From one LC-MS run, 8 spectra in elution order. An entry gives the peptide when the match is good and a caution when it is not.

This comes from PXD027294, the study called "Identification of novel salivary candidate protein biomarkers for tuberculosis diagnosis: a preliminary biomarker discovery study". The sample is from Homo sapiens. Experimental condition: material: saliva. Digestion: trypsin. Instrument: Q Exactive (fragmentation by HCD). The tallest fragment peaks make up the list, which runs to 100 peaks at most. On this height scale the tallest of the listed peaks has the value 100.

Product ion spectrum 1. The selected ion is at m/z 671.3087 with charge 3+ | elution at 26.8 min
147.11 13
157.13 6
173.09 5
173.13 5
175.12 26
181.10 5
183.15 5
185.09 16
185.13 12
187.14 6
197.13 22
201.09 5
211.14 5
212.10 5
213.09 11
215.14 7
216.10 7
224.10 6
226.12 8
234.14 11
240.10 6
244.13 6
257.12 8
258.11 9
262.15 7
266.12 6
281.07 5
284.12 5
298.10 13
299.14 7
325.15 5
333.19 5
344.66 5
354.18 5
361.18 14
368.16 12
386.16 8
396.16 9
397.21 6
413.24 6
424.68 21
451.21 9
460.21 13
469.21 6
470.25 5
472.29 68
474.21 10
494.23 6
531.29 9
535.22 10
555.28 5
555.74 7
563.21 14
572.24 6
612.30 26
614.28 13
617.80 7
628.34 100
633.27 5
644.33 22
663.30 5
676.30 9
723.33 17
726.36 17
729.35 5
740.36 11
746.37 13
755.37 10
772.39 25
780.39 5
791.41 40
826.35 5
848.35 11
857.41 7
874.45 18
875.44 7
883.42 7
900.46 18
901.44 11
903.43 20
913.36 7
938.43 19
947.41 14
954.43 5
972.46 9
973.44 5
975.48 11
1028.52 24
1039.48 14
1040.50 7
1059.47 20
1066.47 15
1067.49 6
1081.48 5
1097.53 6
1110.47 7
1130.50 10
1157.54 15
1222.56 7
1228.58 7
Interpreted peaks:
147.11,y1 +K
234.14,y2 +S
397.21,y3 +Y
555.28,y5 +GT
612.30,y6 +G
740.36,y7 +Q
903.43,y8 +Y
1066.47,y9 +Y
1222.56,y11 +GV
298.10,b2 +C[Carbamidomethyl]H
563.21,b5 +AGH
676.30,b6 +L
723.33,y7-NH3
535.22,a5
Rank 1: C[Carbamidomethyl]HAGHLNGVYYQGGTYSK (probable, 90%)
Intensity explained: 15% | Bonds covered: 12 of 17
Probable co-eluting peptide: DPASDQMQHWK (2+), giving b2 213.09, b3 284.12, y2 333.19, y3 470.25, y5 729.35, y6 857.41, y8 1059.47, y9 1130.50

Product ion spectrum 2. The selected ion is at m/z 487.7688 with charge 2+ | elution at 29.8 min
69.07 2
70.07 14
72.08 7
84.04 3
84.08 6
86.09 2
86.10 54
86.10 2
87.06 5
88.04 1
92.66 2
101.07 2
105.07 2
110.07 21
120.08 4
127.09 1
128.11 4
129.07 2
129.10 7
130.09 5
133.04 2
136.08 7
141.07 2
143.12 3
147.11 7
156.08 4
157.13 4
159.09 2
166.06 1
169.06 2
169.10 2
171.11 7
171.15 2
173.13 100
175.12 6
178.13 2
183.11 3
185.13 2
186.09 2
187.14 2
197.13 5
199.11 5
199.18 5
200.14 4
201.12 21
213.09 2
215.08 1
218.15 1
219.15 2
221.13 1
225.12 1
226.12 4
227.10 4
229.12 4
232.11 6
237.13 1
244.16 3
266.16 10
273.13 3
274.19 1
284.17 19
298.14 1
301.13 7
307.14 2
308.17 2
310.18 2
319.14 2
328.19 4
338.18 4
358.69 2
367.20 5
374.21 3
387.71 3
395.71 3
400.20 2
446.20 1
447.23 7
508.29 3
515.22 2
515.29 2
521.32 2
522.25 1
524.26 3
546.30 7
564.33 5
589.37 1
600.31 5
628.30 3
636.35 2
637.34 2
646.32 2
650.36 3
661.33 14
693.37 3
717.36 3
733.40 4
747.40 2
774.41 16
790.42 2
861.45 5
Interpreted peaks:
147.11,y1 +K
218.15,y2 +A
650.36,y6
747.40,y7 +P
374.21,y7²⁺
861.45,y8 +N
129.10,y1-H2O
130.09,y1-NH3
201.12,y2-NH3
200.14,a2
70.07,immonium P
84.08,immonium K-NH3
86.10,immonium L/I
87.06,immonium N
88.04,immonium D
120.08,immonium F
Rank 1: LNPGFDLAK (uncertain, 55%)

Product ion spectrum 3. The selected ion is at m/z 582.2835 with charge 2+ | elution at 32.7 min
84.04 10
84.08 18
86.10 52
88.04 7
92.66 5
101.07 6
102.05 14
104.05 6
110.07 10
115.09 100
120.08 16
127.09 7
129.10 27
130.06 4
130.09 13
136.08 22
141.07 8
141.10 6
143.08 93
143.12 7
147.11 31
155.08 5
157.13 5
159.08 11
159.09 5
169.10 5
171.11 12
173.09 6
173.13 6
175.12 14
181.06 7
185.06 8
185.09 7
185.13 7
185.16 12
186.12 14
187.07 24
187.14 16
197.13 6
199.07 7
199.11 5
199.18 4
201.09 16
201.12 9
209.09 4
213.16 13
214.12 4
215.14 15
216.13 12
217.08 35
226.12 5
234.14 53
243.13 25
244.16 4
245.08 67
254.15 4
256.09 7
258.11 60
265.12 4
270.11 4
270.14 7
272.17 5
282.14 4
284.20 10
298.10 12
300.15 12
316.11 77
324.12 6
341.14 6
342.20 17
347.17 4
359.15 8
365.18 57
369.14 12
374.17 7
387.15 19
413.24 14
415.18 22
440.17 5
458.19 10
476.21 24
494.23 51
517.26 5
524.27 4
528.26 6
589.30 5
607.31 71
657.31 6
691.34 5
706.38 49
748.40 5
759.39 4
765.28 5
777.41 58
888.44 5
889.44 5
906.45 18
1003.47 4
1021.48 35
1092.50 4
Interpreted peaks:
147.11,y1 +K
234.14,y2 +S
365.18,y3 +M
494.23,y4 +E
607.31,y5 +I
706.38,y6 +V
777.41,y7 +A
906.45,y8 +E
1021.48,y9 +D
143.08,b2 +AA
258.11,b3 +D
387.15,b4 +E
458.19,b5 +A
129.10,y1-H2O
130.09,y1-NH3
216.13,y2-H2O
347.17,y3-H2O
476.21,y4-H2O
589.30,y5-H2O
888.44,y8-H2O
1003.47,y9-H2O
369.14,b4-H2O
440.17,b5-H2O
115.09,a2
359.15,a4
143.12,AV-CO internal
159.08,AD-CO internal
171.11,AV internal
173.09,EA-CO internal
185.16,VI-CO internal
187.07,AD internal
201.09,EA internal
213.16,VI internal
215.14,IE-CO internal
217.08,DE-CO internal
243.13,IE internal
245.08,DE internal
282.14,EAV-H2O internal
284.20,AVI internal
298.10,ADE-H2O internal
300.15,EAV internal
316.11,ADE internal
342.20,VIE internal
374.17,IEM internal
413.24,EAVI internal
415.18,DEAV internal
84.04,immonium E-H2O
84.08,immonium K-NH3
86.10,immonium L/I
88.04,immonium D
102.05,immonium E
104.05,immonium M
889.44,y8-H2O+i
Rank 1: AADEAVIEMSK (secure, 99%)
Intensity explained: 81% | Bonds covered: 9 of 10

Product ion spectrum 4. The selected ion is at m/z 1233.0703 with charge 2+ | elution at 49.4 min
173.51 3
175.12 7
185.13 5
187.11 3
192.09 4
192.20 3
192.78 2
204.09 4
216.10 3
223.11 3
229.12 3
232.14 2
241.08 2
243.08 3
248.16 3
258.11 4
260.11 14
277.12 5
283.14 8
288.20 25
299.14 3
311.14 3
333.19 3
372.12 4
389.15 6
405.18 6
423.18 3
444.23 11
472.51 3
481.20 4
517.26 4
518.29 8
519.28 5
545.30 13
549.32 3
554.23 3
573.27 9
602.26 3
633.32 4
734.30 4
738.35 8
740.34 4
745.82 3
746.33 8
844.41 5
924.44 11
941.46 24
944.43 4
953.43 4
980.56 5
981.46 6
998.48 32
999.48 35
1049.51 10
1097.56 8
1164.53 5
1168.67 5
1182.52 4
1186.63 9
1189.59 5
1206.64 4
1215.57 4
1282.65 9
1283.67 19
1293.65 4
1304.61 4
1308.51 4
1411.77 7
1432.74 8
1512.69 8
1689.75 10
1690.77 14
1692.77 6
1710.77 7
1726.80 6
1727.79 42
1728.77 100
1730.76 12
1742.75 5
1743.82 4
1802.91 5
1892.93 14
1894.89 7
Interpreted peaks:
248.16,y2 +TK
518.29,y5 +NGV
633.32,y6 +D
844.41,y8 +PN
941.46,y9 +P
998.48,y10 +G
1097.56,y11 +V
1512.69,y14 +NDW
1726.80,y16 +DV
311.14,b2 +YF
554.23,b4 +EN
953.43,b8
924.44,y9-NH3
981.46,y10-NH3
1894.89,y18-NH3
283.14,a2
999.48,y10+i
Rank 1: YFENGKDVNDWVGPPNDNGVTK (secure, 99%)
Intensity explained: 25% | Bonds covered: 11 of 21

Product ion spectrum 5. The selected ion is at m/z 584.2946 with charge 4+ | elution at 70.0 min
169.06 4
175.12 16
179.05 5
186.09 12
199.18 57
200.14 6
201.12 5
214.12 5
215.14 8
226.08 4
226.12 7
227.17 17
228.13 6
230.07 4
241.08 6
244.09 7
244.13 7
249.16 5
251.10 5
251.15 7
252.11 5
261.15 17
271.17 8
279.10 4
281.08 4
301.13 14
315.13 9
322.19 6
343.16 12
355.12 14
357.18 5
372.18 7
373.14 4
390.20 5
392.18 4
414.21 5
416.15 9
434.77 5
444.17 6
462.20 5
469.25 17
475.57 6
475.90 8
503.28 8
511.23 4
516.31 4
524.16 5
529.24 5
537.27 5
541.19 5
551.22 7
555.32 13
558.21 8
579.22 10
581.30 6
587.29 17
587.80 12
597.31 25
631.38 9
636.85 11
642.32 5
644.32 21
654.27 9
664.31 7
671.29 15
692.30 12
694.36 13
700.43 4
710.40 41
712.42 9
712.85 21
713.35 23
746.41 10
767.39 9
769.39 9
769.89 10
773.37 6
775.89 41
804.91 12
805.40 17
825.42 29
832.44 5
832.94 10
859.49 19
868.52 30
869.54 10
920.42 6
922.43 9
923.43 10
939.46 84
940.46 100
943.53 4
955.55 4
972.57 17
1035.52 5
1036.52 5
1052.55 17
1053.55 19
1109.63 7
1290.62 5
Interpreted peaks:
261.15,y2 +NK
390.20,y3 +E
503.28,y4 +L
631.38,y5 +K
746.41,y6 +D
859.49,y7 +I
972.57,y8 +L
1109.63,y9 +H
555.32,y9²⁺
636.85,y10²⁺ +Y
694.36,y11²⁺ +D
775.89,y12²⁺ +Y
832.44,y13²⁺ +I
186.09,b2 +NA
315.13,b3 +E
444.17,b4 +E
558.21,b5 +N
671.29,b6 +L
244.13,y2-NH3
372.18,y3-H2O
955.55,y8-NH3
767.39,y12-NH3²⁺
169.06,b2-NH3
541.19,b5-NH3
654.27,b6-NH3
355.12,EEN-H2O internal
357.18,ENL internal
373.14,EEN internal
392.18,IYD internal
414.21,YHL internal
416.15,DYH internal
529.24,DYHL internal
579.22,YDYH internal
832.94,y13²⁺+i
Rank 1: NAEENLIYDYHLIDKLENK (secure, 99%)
Intensity explained: 28% | Bonds covered: 16 of 18

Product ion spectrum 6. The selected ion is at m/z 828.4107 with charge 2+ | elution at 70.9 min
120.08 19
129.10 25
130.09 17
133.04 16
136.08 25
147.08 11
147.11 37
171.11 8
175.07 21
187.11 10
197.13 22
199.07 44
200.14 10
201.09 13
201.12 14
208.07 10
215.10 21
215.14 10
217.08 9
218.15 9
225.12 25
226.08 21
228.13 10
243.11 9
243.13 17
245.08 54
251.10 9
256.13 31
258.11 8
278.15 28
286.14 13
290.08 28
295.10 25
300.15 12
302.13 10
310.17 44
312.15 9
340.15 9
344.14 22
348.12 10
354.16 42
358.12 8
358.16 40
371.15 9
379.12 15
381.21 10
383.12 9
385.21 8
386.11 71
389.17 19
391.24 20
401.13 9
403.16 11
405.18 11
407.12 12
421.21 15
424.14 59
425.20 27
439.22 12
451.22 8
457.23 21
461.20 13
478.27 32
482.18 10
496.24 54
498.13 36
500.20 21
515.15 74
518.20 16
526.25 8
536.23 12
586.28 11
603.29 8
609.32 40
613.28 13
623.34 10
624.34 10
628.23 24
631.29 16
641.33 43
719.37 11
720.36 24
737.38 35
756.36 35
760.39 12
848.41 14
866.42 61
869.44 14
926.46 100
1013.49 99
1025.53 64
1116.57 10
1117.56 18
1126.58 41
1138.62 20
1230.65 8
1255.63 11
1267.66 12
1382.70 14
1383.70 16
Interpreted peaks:
147.11,y1 +K
278.15,y2 +M
391.24,y3 +L
478.27,y4 +S
641.33,y5 +Y
756.36,y6 +D
869.44,y7 +I
926.46,y8 +G
1025.53,y9 +V
1138.62,y10 +L
1267.66,y11 +E
175.07,b2 +SS
389.17,b4 +VD
518.20,b5 +E
631.29,b6 +L
129.10,y1-H2O
130.09,y1-NH3
256.13,b3-H2O
371.15,b4-H2O
500.20,b5-H2O
613.28,b6-H2O
147.08,a2
603.29,a6
286.14,GID internal
302.13,SVD internal
340.15,DEL-H2O internal
344.14,VDE internal
358.16,DEL internal
385.21,VGID internal
457.23,VDEL internal
136.08,immonium Y
Rank 1: SSVDELVGIDYSLMK (secure, 99%)
Intensity explained: 34% | Bonds covered: 12 of 14
Probable co-eluting peptide: QNC[Carbamidomethyl]ELFEQLGEYK (2+), giving b2 243.11, y2 310.17, y3 439.22, y4 496.24, y5 609.32, y6 737.38, y7 866.42, y8 1013.49, y9 1126.58

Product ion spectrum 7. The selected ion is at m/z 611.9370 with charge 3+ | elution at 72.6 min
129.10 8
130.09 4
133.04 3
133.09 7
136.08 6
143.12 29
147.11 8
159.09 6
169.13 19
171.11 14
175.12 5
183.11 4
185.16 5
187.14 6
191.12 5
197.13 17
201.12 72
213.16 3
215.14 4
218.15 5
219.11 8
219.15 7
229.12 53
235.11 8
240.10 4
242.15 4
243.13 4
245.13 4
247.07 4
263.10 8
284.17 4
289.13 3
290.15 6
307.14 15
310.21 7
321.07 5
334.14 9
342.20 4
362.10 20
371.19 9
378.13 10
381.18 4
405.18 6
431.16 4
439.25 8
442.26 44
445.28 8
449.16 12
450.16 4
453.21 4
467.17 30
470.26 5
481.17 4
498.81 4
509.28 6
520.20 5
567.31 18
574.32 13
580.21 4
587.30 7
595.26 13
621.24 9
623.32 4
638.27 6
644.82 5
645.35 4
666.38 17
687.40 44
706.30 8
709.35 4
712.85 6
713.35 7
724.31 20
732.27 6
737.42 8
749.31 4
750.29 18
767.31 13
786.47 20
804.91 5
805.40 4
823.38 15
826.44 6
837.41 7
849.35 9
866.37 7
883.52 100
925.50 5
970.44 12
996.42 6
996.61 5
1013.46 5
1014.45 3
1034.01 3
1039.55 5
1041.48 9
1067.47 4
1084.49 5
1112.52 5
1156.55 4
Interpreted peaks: none
Rank 1: unidentified

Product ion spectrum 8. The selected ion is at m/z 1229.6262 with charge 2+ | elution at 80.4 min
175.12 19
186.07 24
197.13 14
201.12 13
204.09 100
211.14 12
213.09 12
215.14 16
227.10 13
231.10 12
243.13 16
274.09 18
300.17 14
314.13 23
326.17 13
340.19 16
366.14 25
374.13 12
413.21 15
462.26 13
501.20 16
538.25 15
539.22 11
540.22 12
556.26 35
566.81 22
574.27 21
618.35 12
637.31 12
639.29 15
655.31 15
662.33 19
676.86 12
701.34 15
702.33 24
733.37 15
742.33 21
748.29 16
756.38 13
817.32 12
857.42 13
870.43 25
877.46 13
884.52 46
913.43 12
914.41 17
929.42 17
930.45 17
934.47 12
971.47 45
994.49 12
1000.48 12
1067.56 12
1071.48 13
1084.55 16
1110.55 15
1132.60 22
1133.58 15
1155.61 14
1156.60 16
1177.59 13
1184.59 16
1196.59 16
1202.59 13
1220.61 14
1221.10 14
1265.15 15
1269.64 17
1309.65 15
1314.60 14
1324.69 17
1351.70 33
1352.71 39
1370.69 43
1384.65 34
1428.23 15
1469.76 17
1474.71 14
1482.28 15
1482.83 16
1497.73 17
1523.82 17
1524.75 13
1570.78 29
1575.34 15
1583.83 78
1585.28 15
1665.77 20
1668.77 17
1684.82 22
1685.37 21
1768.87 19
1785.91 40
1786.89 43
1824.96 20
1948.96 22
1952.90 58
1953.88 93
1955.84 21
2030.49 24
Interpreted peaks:
462.26,y4
662.33,y6 +AE
733.37,y7 +A
870.43,y8 +H
971.47,y9 +T
1084.55,y10 +I
1155.61,y11 +A
1269.64,y12 +N
1370.69,y13 +T
1469.76,y14 +V
1570.78,y15 +T
1684.82,y16 +N
1785.91,y17 +T
243.13,b2 +EI
574.27,b5 +TET
934.47,b18²⁺
1768.87,y17-NH3
1156.60,y22-NH3²⁺
326.17,b3-H2O
556.26,b5-H2O
655.31,b6-H2O
756.38,b7-H2O
215.14,a2
1220.61,prec-H2O²⁺
1221.10,prec-NH3²⁺
Rank 1: EITETVTNTVTNAITHAAESLDK (probable, 90%)
Intensity explained: 25% | Bonds covered: 16 of 22